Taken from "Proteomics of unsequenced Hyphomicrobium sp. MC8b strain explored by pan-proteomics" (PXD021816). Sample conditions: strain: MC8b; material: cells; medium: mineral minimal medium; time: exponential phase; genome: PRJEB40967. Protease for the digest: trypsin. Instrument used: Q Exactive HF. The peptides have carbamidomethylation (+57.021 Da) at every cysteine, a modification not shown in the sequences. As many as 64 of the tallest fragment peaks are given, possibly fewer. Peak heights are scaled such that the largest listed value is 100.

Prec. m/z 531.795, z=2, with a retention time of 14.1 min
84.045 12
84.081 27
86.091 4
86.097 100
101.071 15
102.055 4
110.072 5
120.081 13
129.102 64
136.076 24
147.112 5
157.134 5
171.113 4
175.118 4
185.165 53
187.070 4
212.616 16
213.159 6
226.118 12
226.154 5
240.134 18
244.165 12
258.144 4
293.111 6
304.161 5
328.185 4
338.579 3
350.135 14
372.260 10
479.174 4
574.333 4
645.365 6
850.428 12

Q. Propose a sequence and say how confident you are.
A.
* IVDAYEKPK (confidence 98%)

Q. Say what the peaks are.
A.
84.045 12 immonium E-H2O
84.081 27 immonium K-NH3
86.091 4 ?
86.097 100 immonium L/I
101.071 15 ?
102.055 4 immonium E
110.072 5 ?
120.081 13 ?
129.102 64 y1-H2O+
136.076 24 immonium Y
147.112 5 y1+
157.134 5 ?
171.113 4 ?
175.118 4 ?
185.165 53 a2+
187.070 4 internal DA
212.616 16 ?
213.159 6 b2+
226.118 12 ?
226.154 5 y2-H2O+
240.134 18 internal EK-H2O
244.165 12 y2+
258.144 4 internal EK
293.111 6 internal YE
304.161 5 ?
328.185 4 b3+
338.579 3 ?
350.135 14 internal DAY
372.260 10 y3+
479.174 4 internal DAYE
574.333 4 ?
645.365 6 ?
850.428 12 y7+

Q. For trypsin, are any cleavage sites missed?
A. Zero missed sites.

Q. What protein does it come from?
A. PhoH-like protein (HYPDE_41533, N0B8N8, Hyphomicrobium denitrificans), residues 323 to 331.